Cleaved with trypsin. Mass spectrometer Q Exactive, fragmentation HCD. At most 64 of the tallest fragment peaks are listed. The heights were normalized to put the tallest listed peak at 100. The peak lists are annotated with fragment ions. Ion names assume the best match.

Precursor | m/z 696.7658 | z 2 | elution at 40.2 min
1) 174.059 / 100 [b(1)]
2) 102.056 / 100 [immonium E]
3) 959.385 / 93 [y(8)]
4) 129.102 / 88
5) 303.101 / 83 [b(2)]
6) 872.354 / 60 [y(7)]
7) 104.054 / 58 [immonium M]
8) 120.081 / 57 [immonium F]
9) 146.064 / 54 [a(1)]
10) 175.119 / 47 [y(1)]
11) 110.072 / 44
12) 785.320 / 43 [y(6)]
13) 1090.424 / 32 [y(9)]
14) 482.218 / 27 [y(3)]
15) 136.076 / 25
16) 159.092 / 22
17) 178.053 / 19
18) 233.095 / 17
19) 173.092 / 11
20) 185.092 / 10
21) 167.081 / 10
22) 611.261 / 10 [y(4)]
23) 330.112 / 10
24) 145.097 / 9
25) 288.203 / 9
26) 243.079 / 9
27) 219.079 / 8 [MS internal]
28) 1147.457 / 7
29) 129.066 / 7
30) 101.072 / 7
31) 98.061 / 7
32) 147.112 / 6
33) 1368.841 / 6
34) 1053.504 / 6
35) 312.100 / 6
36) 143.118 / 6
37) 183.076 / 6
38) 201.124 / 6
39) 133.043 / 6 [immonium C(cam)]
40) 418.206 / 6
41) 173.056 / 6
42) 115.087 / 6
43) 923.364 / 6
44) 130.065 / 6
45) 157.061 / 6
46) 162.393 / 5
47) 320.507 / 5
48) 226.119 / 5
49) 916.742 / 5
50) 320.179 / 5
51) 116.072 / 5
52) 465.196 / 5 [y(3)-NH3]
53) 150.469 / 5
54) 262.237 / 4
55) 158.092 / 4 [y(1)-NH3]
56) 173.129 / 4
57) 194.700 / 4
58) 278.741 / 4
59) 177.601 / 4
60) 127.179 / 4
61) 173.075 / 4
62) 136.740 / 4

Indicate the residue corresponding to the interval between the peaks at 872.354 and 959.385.
A difference of 87.031 is observed; it matches serine (S), residue mass 87.032.

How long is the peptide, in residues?
11 residues long.

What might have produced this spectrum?
* [Acetyl]-MEMSSSSEC[Carbamidomethyl]FR - high

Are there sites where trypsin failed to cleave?
No missed cleavages.

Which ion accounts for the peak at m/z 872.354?
m/z 872.354 is y(7): the last 7 residues (SSSECFR), charge 1+.

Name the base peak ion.
Ion b(1) is the peak at m/z 174.059: the first residue (M), charge 1+.